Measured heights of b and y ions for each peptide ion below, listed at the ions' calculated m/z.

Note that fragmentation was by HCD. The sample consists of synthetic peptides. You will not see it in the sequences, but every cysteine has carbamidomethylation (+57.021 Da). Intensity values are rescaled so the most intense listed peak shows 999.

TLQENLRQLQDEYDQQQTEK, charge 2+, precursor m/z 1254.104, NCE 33
147.113=299 y1
215.139=46 b2
276.155=305 y2
343.198=88 b3
377.203=937 y3
505.262=574 y4
586.283=59 b5
633.320=391 y5
761.379=924 y6
855.468=464 b7
876.406=425 y7
937.948=57 b15++
983.527=261 b8
1001.977=71 b16++
1018.488=378 y16++
1039.469=331 y8
1066.006=125 b17++
1083.009=74 y17++
1096.611=561 b9
1147.038=188 y18++
1168.512=566 y9
1224.670=696 b10
1283.539=251 y10
1339.696=999 b11
1411.597=80 y11
1468.739=419 b12
1631.802=212 b13
1746.829=387 b14

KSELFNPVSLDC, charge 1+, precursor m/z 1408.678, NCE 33
179.048=107 y1
216.134=48 b2
294.075=318 y2
345.177=108 b3
407.159=79 y3
458.261=210 b4
494.192=178 y4
593.260=23 y5
605.329=616 b5
690.313=999 y6
719.372=824 b6
804.356=163 y7
816.425=202 b7
915.493=573 b8
1002.525=213 b9
1115.609=180 b10
1230.636=199 b11

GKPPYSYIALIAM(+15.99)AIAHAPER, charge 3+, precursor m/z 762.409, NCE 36
175.119=486 y1
186.124=244 b2
283.176=84 b3
305.159=334 y5++
340.677=168 y6++
397.219=100 y7++
401.214=493 y3
472.251=522 y4
506.256=65 y9++
541.774=160 y10++
545.800=150 b10++
598.316=150 y11++
609.310=723 y5
654.858=68 y12++
680.347=999 y6
793.432=595 y7
864.469=490 y8
906.472=352 b8
907.487=113 b17++
977.509=100 b9
1011.504=125 y9
1050.551=148 y19++
1082.541=212 y10
1090.593=257 b10
1195.625=85 y11
1308.709=93 y12
1379.746=85 y13

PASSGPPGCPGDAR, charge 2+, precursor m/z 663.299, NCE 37
169.097=458 b2
175.119=89 y1
246.156=999 y2
256.129=214 b3
343.161=38 b4
361.183=20 y3
400.183=39 b5
415.185=136 y8++
418.204=15 y4
463.711=386 y9++
492.222=18 y10++
497.235=22 b6
515.257=283 y5
651.310=6 b8
675.288=68 y6
732.309=175 y7
811.340=24 b9
829.362=602 y8
908.393=46 b10
926.415=543 y9
965.415=16 b11
983.436=410 y10
1070.468=279 y11
1080.442=20 b12
1157.500=429 y12
1228.537=191 y13

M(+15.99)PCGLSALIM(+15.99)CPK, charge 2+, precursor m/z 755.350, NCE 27
147.113=17 y1
244.166=240 y2
245.095=235 b2
404.196=270 y3
405.126=223 b3
462.148=86 b4
551.232=376 y4
575.232=249 b5
633.306=207 y11++
662.264=91 b6
664.316=431 y5
681.833=497 y12++
733.301=61 b7
777.400=432 y6
846.385=99 b8
848.437=427 y7
935.469=999 y8
959.469=67 b9
1048.553=192 y9
1105.574=582 y10
1265.605=329 y11
1362.658=90 y12

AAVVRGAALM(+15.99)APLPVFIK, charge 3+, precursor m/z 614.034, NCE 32
147.113=246 y1
204.136=69 y3++
242.150=44 b3
249.163=44 b5++
260.197=119 y2
302.197=53 y5++
313.193=25 b7++
341.218=33 b4
348.711=99 b8++
405.253=158 b9++
407.265=494 y3
478.771=218 b10++
514.289=38 b11++
554.341=181 b6
603.386=923 y5
625.378=95 b7
696.415=681 b8
716.471=118 y6
809.499=825 b9
813.523=999 y7
884.560=334 y8
956.535=126 b10
1027.572=151 b11
1031.596=72 y9

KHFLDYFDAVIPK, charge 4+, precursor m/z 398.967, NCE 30
122.586=7 y2++
147.113=171 y1
179.128=9 y3++
207.118=7 b3++
244.166=999 y2
266.161=48 b2
321.174=46 b5++
357.250=320 y3
402.706=109 b6++
413.230=52 b3
456.318=80 y4
476.240=37 b7++
526.314=40 b4
527.355=29 y5
533.753=192 b8++
569.272=50 b9++
641.341=107 b5
804.404=142 b6
951.472=12 b7
1066.499=63 b8
1137.536=62 b9

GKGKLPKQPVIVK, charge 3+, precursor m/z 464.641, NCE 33
147.113=621 y1
186.124=727 b2
243.145=42 b3
246.181=429 y2
278.197=208 y5++
291.192=33 b6++
355.240=155 b7++
359.265=285 y3
371.240=130 b4
406.274=25 y7++
419.269=422 b8++
454.800=209 y8++
458.334=105 y4
467.795=64 b9++
484.324=326 b5
511.342=138 y9++
517.329=261 b10++
555.386=999 y5
573.872=230 b11++
575.390=38 y10++
581.377=36 b6
603.900=622 y11++
623.406=56 b12++
667.948=10 y12++
683.445=89 y6
709.472=87 b7
811.540=55 y7
837.531=87 b8
908.593=365 y8
1021.677=35 y9
1033.652=20 b10

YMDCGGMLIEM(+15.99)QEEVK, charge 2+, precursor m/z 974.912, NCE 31
147.113=126 y1
246.181=90 y2
295.111=195 b2
410.138=561 b3
632.325=165 y5
779.360=164 y6
908.403=999 y7
928.336=121 b8
1021.487=963 y8
1134.571=518 y9
1265.612=303 y10
1322.633=162 y11
1379.655=352 y12

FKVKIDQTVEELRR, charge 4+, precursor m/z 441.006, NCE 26
175.119=39 y1
222.656=273 y3++
252.171=5 b4++
276.171=108 b2
287.173=50 b7+++
287.177=50 y4++
301.507=6 y7+++
308.713=25 b5++
331.220=4 y2
344.193=7 y8+++
351.698=47 y5++
366.226=121 b6++
375.239=37 b3
382.535=5 y9+++
401.233=110 y6++
430.255=35 b7++
444.304=5 y3
451.756=281 y7++
462.928=204 y11+++
480.779=25 b8++
495.951=999 y12+++
503.334=15 b4
515.786=284 y8++
529.635=11 b13+++
530.313=21 b9++
538.649=567 y13+++
573.299=213 y9++
594.835=16 b10++
616.418=14 b5
629.841=492 y10++
659.356=33 b11++
693.889=131 y11++
731.445=11 b6
743.423=40 y12++
960.551=5 b8

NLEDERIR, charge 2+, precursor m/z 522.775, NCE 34
175.119=343 y1
228.134=213 b2
287.177=999 y4++
288.203=104 y2
344.690=236 y5++
357.177=56 b3
409.212=104 y6++
444.304=83 y3
465.754=219 y7++
472.204=33 b4
573.347=110 y4
601.246=10 b5
688.374=77 y5
757.348=164 b6
817.416=122 y6
870.432=50 b7
930.500=9 y7

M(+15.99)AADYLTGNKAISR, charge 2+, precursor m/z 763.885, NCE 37
175.119=149 y1
219.080=659 b2
262.151=156 y2
290.117=229 b3
373.219=19 y7++
375.235=122 y3
405.144=303 b4
423.743=48 y8++
446.272=183 y4
480.285=64 y9++
561.817=56 y10++
568.207=36 b5
574.367=109 y5
619.330=50 y11++
654.849=59 y12++
688.410=88 y6
690.367=37 y13++
745.432=495 y7
846.479=999 y8
959.563=600 y9
1122.627=447 y10
1237.654=327 y11
1308.691=236 y12
1379.728=71 y13